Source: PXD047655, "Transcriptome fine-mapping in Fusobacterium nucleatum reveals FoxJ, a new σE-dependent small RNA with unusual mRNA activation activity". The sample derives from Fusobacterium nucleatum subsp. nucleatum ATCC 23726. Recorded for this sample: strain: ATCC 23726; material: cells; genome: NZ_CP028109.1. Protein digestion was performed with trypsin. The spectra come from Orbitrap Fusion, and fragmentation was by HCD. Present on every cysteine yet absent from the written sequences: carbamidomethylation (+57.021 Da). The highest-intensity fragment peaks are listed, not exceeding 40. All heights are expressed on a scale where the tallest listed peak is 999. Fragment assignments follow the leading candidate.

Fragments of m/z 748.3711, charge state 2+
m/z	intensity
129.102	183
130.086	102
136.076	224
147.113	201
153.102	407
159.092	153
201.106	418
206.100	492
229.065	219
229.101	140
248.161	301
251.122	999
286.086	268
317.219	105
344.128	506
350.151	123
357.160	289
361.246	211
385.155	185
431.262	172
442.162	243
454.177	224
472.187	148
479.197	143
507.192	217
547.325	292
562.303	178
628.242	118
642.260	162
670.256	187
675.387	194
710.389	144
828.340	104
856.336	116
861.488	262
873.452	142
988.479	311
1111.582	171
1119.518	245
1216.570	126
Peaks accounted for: 147.113 y1 +K | 317.219 y3 +GL | 431.262 y4 +N | 562.303 y5 +M | 675.387 y6 +L | 861.488 y8 +SV | 1111.582 y10 +SY | 229.065 b2 +MN[Ammonia-loss] | 286.086 b3 +G | 385.155 b4 +V | 472.187 b5 +S | 129.102 y1-H2O | 130.086 y1-NH3 | 454.177 b5-H2O | 357.160 a4 | 136.076 immonium Y
Best match: MN[Ammonia-loss]GVSYSVLMNGLK
Certainty: 0.75